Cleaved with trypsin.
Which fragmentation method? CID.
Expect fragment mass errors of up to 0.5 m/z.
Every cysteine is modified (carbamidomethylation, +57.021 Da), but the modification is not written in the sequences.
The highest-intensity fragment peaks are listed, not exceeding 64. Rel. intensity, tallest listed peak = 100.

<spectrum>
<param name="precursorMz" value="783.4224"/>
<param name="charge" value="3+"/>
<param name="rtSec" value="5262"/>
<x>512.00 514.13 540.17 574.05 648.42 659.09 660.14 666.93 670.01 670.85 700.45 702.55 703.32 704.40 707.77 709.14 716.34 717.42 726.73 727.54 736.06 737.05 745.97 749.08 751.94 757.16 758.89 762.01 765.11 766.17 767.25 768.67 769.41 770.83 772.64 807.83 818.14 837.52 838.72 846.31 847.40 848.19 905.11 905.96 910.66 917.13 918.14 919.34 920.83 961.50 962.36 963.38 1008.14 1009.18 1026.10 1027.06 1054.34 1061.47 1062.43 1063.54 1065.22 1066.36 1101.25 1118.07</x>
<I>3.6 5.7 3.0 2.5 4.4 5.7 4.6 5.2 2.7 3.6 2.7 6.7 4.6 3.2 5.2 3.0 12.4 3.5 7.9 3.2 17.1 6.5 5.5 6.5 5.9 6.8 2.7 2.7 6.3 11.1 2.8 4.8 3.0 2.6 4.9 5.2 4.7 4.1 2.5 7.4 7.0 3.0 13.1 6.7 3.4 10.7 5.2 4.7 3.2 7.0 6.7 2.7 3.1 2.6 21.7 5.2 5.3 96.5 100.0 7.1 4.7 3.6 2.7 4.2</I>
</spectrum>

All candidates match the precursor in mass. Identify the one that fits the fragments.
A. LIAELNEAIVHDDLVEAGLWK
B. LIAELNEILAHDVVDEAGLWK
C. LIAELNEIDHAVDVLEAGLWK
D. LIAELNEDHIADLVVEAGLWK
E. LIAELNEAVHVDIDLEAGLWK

Option B, LIAELNEILAHDVVDEAGLWK. Matches among the b and y ions: 14 for A, 19 for B, 15 for C, 11 for D and 13 for E.

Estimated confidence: 99%
Fragment ions: 1061.47: y19++ | 1026.10: y18++ | 905.11: y16++ | 716.34: b13++ | 766.17: b14++ | 917.13: y8 | 918.14: y8 13C